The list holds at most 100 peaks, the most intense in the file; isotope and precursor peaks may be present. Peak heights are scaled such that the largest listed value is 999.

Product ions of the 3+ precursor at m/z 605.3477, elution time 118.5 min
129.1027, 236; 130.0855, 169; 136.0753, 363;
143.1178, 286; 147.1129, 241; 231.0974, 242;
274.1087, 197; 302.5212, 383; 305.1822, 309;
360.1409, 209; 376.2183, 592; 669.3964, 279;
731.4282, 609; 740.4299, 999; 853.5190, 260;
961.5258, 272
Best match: GIEKAVAAITEELLASAK (confidence 90%)
Modifications: none | Formula: C80H140N20O27 | Monoisotopic mass: 1813.0197 Da | Precursor mass error: +0.9 ppm | Matched intensity: 83% | Observed mass: 1813.021 Da
Interpreted peaks: 740.4299 b8, 731.4282 y7, 376.2183 y4, 305.1822 y3, 143.1178 a2, 669.3964 b7, 961.5258 y9, 853.5190 b9, 231.0974 internal TE, 147.1129 y1, 129.1027 y1-H2O, 360.1409 internal TEE, 130.0855 y1-NH3

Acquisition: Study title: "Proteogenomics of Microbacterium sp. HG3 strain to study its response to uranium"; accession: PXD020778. The sample derives from Microbacterium sp. Recorded for this sample: strain: HG3. Enzyme used for proteolysis: trypsin. Spectrometer: Q Exactive HF.